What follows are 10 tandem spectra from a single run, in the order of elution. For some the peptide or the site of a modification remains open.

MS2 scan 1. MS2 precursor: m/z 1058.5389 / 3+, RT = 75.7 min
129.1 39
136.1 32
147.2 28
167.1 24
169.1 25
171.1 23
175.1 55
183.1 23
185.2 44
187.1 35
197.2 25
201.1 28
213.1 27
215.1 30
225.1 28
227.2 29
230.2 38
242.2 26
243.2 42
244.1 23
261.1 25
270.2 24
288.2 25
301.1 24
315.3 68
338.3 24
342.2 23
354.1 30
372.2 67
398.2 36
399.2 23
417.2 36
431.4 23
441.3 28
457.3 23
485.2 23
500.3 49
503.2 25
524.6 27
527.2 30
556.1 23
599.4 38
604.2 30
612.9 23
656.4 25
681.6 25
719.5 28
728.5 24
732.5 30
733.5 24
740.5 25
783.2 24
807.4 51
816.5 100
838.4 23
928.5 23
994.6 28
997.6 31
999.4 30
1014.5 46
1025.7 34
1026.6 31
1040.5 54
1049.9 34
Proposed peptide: VLENAEGDRTTPSIIAYTQDGETLVGQPAK [0.90]
Calculated mass: 3172.5888 Da
Cleavages seen: 11 of 29
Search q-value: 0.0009
Fragment ions: y1-H2O (129.1) | immonium Y (136.1) | y1 (147.2) | a2 (185.2) | y2-NH3 (201.1) | b2 (213.1) | y3 (315.3) | b3 (342.2) | y5 (500.3) | b5 (527.2) | y6 (599.4) | b6 (656.4) | y19^2+ (994.6) | y10 (999.4) | y29^3+ (1025.7)

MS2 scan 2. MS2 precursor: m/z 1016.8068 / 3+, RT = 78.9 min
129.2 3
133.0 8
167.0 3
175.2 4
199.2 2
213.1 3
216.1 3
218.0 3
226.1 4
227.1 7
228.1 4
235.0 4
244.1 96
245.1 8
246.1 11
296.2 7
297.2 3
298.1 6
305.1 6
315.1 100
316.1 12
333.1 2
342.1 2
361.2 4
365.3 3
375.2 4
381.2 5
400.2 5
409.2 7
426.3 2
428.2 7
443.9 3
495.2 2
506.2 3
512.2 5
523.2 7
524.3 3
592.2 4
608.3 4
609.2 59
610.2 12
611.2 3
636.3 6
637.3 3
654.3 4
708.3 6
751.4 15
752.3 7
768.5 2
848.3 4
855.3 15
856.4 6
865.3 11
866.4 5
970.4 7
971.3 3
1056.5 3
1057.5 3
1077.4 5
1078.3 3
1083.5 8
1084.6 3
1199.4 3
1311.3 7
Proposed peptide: DQAIPPTINLDNPDEGC[+57.0215]DLDFVPHEAR [0.90]
Calculated mass: 3047.3931 Da
Cleavages seen: 11 of 26
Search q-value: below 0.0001
Fragment ions: y1 (175.2) | a2 (216.1) | b2-H2O (226.1) | b2-NH3 (227.1) | b2 (244.1) | y2 (246.1) | b3-NH3 (298.1) | y5^2+ (305.1) | b3 (315.1) | y3 (375.2) | b4 (428.2) | y4-NH3 (495.2) | y4 (512.2) | y5 (609.2) | y5 isotope (610.2) | y7 (855.3) | y7 isotope (856.4) | y8 (970.4) | y8 isotope (971.3) | y9 (1083.5) | y9 isotope (1084.6)

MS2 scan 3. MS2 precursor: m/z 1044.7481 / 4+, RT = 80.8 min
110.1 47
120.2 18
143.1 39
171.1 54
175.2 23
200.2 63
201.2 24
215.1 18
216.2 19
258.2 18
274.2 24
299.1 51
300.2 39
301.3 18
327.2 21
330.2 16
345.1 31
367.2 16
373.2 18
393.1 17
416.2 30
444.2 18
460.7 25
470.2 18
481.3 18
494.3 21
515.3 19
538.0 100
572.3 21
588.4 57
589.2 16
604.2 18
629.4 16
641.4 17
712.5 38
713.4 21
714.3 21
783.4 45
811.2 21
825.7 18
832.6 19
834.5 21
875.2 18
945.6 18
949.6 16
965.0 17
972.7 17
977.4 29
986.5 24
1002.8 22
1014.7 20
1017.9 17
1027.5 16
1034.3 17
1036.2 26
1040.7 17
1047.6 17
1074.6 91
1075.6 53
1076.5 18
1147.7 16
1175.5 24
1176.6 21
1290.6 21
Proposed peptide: VASGEAGGITQHIGAYHVETDNGM[+15.9949]ITFLDTPGHAAFTSMR [0.99]
Calculated mass: 4174.9477 Da
Cleavages seen: 19 of 39
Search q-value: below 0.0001
Fragment ions: immonium H (110.1) | immonium F (120.2) | a2 (143.1) | b2 (171.1) | y1 (175.2) | b3 (258.2) | y3 (393.1) | a5 (416.2) | b5 (444.2) | y4 (494.3) | b6 (515.3) | y10^2+ (538.0) | b7 (572.3) | y11^2+ (588.4) | b8 (629.4) | y5 (641.4) | y6 (712.5) | y6 isotope (713.4) | y7 (783.4) | b17^2+ (825.7) | b18^2+ (875.2) | y9 (977.4) | precursor-H2O^4+ (1040.7) | b21^2+ (1047.6) | y10 (1074.6) | y10 isotope (1075.6) | y11 (1175.5) | y11 isotope (1176.6) | y12 (1290.6)

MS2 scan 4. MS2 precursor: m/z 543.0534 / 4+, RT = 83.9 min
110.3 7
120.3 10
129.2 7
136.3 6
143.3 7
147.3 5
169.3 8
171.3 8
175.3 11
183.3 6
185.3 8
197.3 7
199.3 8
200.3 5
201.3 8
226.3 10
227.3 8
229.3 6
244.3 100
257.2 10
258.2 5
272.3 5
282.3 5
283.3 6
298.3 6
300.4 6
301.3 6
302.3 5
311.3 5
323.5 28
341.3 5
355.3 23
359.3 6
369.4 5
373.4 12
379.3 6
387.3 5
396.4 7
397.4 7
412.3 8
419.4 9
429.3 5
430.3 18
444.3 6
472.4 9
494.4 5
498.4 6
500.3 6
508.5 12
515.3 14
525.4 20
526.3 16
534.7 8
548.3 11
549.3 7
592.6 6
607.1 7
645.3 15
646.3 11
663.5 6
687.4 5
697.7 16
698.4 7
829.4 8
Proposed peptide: IAIHLNDTHPVLSIPELMR [0.99]
Calculated mass: 2168.1776 Da
Cleavages seen: 6 of 18
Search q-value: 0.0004
Fragment ions: y1 (175.3) | b2 (185.3) | b3 (298.3) | y3 (419.4) | b9^2+ (508.5) | y4 or b5 (548.3) | y5 (645.3)

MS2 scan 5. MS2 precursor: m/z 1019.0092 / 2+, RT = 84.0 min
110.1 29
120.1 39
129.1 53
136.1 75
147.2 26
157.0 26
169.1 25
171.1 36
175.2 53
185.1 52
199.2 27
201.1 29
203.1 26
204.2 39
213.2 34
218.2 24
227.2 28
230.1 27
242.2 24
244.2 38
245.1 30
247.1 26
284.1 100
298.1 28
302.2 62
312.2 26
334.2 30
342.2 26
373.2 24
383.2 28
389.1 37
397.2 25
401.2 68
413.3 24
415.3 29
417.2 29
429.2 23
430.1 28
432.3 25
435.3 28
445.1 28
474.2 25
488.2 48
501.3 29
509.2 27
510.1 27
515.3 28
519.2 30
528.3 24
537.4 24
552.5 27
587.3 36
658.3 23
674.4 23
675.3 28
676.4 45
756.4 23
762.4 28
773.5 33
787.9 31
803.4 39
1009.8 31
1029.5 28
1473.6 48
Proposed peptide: GLYTEPSMELLC[+57.0215]QQIVR [0.90]
Calculated mass: 2036.0071 Da
Cleavages seen: 8 of 16
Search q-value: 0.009
Fragment ions: immonium Y (136.1) | b2 (171.1) | y1 (175.2) | b3 (334.2) | b4-H2O (417.2) | b4 (435.3) | y4 (515.3) | y6 (803.4) | precursor-H2O^2+ (1009.8) | y8 (1029.5) | y12 (1473.6)

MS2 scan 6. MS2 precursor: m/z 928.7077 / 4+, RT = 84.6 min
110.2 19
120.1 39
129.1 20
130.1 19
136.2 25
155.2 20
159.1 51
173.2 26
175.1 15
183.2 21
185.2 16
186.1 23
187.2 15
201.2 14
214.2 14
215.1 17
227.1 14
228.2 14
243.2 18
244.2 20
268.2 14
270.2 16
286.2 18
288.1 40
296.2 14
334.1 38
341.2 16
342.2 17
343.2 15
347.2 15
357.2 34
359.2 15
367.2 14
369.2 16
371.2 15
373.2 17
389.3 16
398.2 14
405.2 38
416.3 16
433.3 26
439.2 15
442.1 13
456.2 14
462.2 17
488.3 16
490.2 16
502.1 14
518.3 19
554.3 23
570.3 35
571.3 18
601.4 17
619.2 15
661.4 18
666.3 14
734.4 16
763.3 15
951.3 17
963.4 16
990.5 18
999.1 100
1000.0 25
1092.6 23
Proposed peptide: NGNAVDYQTGPIIWGEPGTNGQHAFYQLIHQGTK [0.90]
Calculated mass: 3710.7866 Da
Cleavages seen: 8 of 33
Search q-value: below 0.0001
Fragment ions: immonium H (110.2) | immonium F (120.1) | y1-H2O (129.1) | immonium Y (136.2) | b2-NH3 (155.2) | immonium W (159.1) | b3-H2O (268.2) | b3 (286.2) | y3-NH3 (288.1) | b4 (357.2) | y4-NH3 (416.3) | y4 (433.3) | b5-NH3 (439.2) | b5 (456.2) | b6-NH3 (554.3) | y5 (570.3) | b7 (734.4) | b9 (963.4) | y18^2+ (999.1)

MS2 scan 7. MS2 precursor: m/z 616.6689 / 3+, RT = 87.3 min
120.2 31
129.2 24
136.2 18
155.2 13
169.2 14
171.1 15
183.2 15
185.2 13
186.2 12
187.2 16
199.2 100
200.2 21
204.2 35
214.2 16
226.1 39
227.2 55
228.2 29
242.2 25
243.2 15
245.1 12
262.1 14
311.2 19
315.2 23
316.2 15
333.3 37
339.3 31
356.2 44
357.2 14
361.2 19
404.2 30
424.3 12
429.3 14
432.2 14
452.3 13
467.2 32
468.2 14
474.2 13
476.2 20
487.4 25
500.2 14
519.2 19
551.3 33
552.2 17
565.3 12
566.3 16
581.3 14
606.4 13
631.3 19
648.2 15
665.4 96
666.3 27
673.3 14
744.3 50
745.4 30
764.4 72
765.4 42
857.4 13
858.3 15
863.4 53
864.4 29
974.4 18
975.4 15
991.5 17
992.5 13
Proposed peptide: LIEYPGALQVVNFAEGK [0.99]
Calculated mass: 1846.9829 Da
Cleavages seen: 12 of 16
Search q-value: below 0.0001
Fragment ions: immonium F (120.2) | y1-H2O (129.2) | immonium Y (136.2) | y2-NH3 (187.2) | a2 (199.2) | y2 (204.2) | b2 (227.2) | y3-H2O (315.2) | y3 (333.3) | b3 (356.2) | b3 isotope (357.2) | y4 (404.2) | b8^2+ (429.3) | y8^2+ (432.2) | b4 (519.2) | y5 (551.3) | y6 or y13^2+ (665.4) | b6 (673.3) | b7 (744.3) | b7 isotope (745.4) | y7 (764.4) | y7 isotope (765.4) | b8 (857.4) | y8 (863.4) | y8 isotope (864.4) | y9 (991.5) | y9 isotope (992.5)

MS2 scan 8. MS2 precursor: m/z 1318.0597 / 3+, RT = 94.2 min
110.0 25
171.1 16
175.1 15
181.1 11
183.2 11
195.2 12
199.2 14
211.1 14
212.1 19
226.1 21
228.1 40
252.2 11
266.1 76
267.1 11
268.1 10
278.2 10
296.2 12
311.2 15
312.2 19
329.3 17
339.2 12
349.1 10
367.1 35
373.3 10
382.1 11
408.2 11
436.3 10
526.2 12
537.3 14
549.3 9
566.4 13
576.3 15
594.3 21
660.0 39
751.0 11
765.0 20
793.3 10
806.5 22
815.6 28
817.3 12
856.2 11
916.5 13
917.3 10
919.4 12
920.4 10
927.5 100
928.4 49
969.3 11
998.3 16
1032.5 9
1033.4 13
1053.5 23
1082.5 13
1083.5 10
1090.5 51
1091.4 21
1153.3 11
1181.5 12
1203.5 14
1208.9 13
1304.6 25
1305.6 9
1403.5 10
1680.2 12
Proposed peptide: LNTPPAPYGSGELIVHPITPQPIGVVTIYPGISAEVVR [0.90]
Calculated mass: 3951.1510 Da
Cleavages seen: 10 of 37
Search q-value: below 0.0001
Fragment ions: immonium H (110.0) | y1 (175.1) | b2-NH3 (211.1) | b2 (228.1) | b3-H2O (311.2) | b3-NH3 (312.2) | b3 (329.3) | y3 (373.3) | b4-H2O (408.2) | a6 (566.4) | b6-H2O (576.3) | b6 (594.3) | y6 (660.0) | y9 (927.5) | y9 isotope (928.4) | y19^2+ or b10 (998.3) | y10 (1090.5) | y10 isotope (1091.4) | y11 (1203.5) | y35^3+ (1208.9) | y12 (1304.6) | y12 isotope (1305.6) | y32^2+ (1680.2)

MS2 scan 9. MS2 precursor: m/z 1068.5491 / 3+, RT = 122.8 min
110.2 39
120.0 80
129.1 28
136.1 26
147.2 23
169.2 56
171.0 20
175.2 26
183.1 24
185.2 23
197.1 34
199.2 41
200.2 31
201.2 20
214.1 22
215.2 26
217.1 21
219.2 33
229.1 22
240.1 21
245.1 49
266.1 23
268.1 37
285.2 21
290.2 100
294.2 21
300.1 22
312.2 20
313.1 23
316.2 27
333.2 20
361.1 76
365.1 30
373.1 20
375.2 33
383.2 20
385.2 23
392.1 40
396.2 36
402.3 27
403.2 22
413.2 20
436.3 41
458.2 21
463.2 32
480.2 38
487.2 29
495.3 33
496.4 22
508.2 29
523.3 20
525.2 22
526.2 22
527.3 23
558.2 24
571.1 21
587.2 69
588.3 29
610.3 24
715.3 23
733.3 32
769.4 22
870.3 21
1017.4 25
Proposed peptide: AAFAFPAPVAQIESDVGC[+57.0215]LELFHGPTLAFK [0.90]
Calculated mass: 3202.6161 Da
Cleavages seen: 8 of 29
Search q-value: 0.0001
Fragment ions: immonium H (110.2) | immonium F (120.0) | y1-H2O (129.1) | y1 (147.2) | y3^2+ (183.1) | b3 or y5^2+ (290.2) | y2 (294.2) | a4 (333.2) | b4 (361.1) | y3 (365.1) | b5 (508.2) | b6-H2O (587.2) | b6-H2O isotope (588.3) | y7-H2O (715.3) | y7 (733.3) | y8 (870.3) | y9 (1017.4)

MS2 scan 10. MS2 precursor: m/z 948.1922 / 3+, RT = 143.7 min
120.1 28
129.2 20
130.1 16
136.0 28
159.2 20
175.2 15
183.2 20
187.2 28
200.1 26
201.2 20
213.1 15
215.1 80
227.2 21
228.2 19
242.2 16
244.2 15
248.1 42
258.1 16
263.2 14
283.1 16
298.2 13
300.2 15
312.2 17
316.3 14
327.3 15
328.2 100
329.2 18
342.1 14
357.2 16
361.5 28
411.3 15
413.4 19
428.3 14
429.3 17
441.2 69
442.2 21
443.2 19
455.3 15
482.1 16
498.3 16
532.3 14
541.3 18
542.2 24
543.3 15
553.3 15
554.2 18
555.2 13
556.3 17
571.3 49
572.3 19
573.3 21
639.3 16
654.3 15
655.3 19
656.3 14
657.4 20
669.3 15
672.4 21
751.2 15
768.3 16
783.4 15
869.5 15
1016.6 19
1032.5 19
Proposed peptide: DVLLLDVTPLSLGIETM[+15.9949]GGVMTPLITK [0.50]; DVLLLDVTPLSLGIETMGGVM[+15.9949]TPLITK [0.40]
Positional isomers that this scan does not fully resolve.
Fragment ions, assuming the first: a2 (187.2) | b2 (215.1) | y2 (248.1) | a3 (300.2) | b3 (328.2) | b4 (441.2) | b4 isotope (442.2) | y5 (571.3) | y5 isotope (572.3) | y6-H2O (654.3) | y6-NH3 (655.3) | b6 (669.3) | y6 (672.4) | b8 (869.5) | y10 (1016.6)

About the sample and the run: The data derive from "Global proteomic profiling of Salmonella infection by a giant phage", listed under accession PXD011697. The sample originates from Salmonella phage SPN3US. Conditions of this sample: material: cells; medium: M9CA medium with glucose. Proteins were proteolysed with trypsin. Instrument = Orbitrap Fusion Lumos. Low-resolution MS/MS; allow 0.5 m/z on fragment masses.